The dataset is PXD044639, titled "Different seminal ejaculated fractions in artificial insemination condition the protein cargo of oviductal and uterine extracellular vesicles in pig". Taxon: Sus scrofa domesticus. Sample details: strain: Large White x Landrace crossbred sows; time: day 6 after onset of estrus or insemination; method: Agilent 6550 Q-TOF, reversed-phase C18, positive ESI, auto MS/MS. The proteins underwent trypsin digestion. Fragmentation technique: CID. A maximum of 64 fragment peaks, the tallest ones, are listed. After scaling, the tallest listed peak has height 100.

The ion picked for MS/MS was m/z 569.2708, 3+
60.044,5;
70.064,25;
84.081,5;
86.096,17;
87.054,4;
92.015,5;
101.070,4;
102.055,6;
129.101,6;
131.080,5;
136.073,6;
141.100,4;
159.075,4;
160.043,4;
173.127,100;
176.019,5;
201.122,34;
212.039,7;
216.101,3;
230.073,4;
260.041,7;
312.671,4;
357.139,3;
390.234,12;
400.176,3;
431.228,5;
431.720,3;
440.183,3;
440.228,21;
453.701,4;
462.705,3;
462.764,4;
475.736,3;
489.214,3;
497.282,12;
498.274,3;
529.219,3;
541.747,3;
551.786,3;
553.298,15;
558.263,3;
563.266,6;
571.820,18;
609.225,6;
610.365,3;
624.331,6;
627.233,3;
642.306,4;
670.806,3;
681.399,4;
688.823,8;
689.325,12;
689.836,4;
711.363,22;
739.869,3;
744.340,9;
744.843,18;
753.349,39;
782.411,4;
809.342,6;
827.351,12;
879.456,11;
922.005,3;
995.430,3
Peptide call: SLEGDHSTPASAYGSVK
Probability correct: 99%
Competing matches: nothing close
Modified residues: none | Formula: C72H112N20O28 | Calculated monoisotopic mass: 1704.7955 Da | Precursor error: -2.9 ppm | Share of listed intensity explained: 76% | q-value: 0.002 | Measured neutral mass: 1704.791 Da | Cleavage: one end was not made by the enzyme | Residues the ladder does not order: S1-L2, G4-T8, G14-K17
Fragment matches: 390.234 is y4, 553.298 is y5, 624.331 is y6, 312.671 is y6++, 711.363 is y7, 782.411 is y8, 879.456 is y9, 440.228 is y9++, 688.823 is y14++, 753.349 is y15++, 201.122 is b2, 827.351 is b8, 462.705 is b9++, 995.430 is b10, 541.747 is b11++, 129.101 is y1-H2O, 431.228 is y9-H2O++, 431.720 is y9-NH3++, 744.340 is y15-H2O++, 744.843 is y15-NH3++, 809.342 is b8-H2O, 453.701 is b9-H2O++, 489.214 is b10-H2O++, 60.044 is a1, 173.127 is a2, 563.266 is precursor-H2O+++, 131.080 is internal AS-CO, 159.075 is internal AS, 70.064 is immonium P, 84.081 is immonium K-NH3, 86.096 is immonium L/I, 102.055 is immonium E, 136.073 is immonium Y, 689.325 is y14++ isotope